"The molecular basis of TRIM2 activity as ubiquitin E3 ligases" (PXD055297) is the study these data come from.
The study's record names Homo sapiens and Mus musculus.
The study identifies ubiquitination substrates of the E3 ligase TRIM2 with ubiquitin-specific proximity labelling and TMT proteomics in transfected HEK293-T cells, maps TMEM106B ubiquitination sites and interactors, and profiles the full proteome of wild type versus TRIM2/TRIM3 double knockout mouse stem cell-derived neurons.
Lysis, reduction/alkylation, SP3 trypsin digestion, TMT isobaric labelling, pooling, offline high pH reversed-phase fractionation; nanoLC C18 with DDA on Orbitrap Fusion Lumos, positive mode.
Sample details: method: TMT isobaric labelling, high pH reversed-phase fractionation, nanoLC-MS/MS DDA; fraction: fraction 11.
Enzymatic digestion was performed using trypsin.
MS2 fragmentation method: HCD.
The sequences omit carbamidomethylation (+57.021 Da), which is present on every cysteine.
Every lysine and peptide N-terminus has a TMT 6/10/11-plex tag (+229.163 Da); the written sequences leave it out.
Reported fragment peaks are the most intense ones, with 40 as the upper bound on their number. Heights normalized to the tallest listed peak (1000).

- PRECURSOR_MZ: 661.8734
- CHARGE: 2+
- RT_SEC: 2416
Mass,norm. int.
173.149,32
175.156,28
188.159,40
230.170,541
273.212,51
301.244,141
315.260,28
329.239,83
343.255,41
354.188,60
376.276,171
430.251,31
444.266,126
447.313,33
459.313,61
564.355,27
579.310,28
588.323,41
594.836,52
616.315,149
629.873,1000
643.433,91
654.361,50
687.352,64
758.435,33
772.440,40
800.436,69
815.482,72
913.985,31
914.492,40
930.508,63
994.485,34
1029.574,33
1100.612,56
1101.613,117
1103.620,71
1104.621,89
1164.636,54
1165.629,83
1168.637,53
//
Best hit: VDGDALM(ox)K 0.99
Mods: oxidation on M7; Elemental formula: C51[13C]8H101N11[15N]2O18S; Theoretical neutral mass: 1321.7317 Da; Cleavages seen: 6 of 7; Protein match: Protein LLP homolog (Llph, Q9D945); Measured neutral mass: 1321.732 Da; Residues the ladder does not order: G3-D4
Peak annotations:
m/z 629.873: prec-CH4SO^2
m/z 230.170: cleaved tag
m/z 376.276: y1
m/z 616.315: b4
m/z 301.244: a1
m/z 444.266: b2
m/z 643.433: y4-CH4SO
m/z 329.239: b1
m/z 815.482: y6-CH4SO
m/z 800.436: b6
m/z 687.352: b5
m/z 930.508: y7-CH4SO
m/z 459.313: y2-CH4SO
m/z 588.323: a4
m/z 772.440: a6